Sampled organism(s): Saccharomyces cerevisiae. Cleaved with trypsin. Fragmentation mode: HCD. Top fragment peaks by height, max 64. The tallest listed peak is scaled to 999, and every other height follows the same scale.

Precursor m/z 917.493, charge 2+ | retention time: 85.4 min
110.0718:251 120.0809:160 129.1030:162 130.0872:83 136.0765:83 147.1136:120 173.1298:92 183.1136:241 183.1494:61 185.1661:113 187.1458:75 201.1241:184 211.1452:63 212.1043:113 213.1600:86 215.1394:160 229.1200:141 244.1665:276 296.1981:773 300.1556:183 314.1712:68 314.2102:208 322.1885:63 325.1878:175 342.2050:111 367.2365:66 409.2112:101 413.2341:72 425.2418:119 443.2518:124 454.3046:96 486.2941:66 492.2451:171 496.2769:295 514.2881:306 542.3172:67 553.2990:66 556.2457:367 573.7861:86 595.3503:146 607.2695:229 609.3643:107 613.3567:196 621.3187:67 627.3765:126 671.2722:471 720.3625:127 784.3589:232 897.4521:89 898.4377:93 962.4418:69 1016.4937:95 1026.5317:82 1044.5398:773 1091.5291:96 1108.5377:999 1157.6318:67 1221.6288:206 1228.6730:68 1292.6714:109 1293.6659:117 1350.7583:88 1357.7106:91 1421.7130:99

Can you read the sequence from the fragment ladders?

Precursor record: m/z 917.493 | charge 2+ | neutral mass 1832.971 Da.

With water plus a proton (19.018) as the starting point, the y ladder from the C-terminus reads:
y1 147.1136: +128.0958 = K
y3 409.2112: +262.0976 = a gap that could be D + F, or M + M
y4 556.2457: +147.0345 = M(+15.99)
y5 671.2722: +115.0265 = tentatively D
y6 784.3589: +113.0867 = L/I
y7 897.4521: +113.0932 = L/I
y9 1108.5377: +211.0856 = a gap that could be N + P
y10 1221.6288: +113.0911 = L/I
y11 1292.6714: +71.0426 = A
y12 1421.7130: +129.0416 = E
Mass difference, last y ion to MH+: 412.27 = an unresolved gap

b series read N-terminus first; origin at a proton (1.007):
b2 201.1241: +200.1168 = a gap that could be L/I + S, or T + V
b3 314.2102: +113.0861 = L/I
b5 542.3172: +228.1070 = a gap that could be D + L/I, or E + V, or M + P
b6 613.3567: +71.0395 = A

Between the cleavages of b 314.2102 and y 1421.7130, by the precursor mass: 99.06 = V

So far the sequence reads (200.1168 Da)LVEAL(211.0856 Da)LL(115.0265 Da)M(+15.99)(262.0976 Da)K, with masses in place of the unread parts. Mass does not tell L from I, so L stands for either.

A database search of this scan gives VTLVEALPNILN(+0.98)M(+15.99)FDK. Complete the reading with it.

200.1168 = VT (calculated 200.116)
211.0856 = PN (calculated 211.096)
115.0265 = N(+0.98) (calculated 115.027)
262.0976 = FD (calculated 262.095)
Total: 1832.959 Da calculated, 1832.971 Da from the precursor.

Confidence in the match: 99%
Ions assigned:
immonium F 120.0809
y1-18 129.1030
y1-17 130.0872
y1 147.1136
a2 173.1298
b2-18 183.1136
internal LP-28 183.1494
internal LV-28 185.1661
internal TL-28 187.1458
b2 201.1241
internal LP 211.1452
internal PN 212.1043
internal LV 213.1600
internal TL 215.1394
internal VE 229.1200
b3-18 296.1981
internal VEA 300.1556
internal EAL 314.1712
b3 314.2102
internal LPN 325.1878
internal LVE 342.2050
y3 409.2112
internal TLVE 443.2518
y4-64 492.2451
b5 542.3172
internal PNILN(+0.98) 553.2990
y4 556.2457
b6-18 595.3503
b6 613.3567
y5 671.2722
y6-64 720.3625
y6 784.3589
y7 897.4521
y9-64 1044.5398
y9-17 1091.5291
y9 1108.5377
y10-64 1157.6318
y10 1221.6288
y11 1292.6714
y11 M+1 1293.6659
y12-64 1357.7106
y12 1421.7130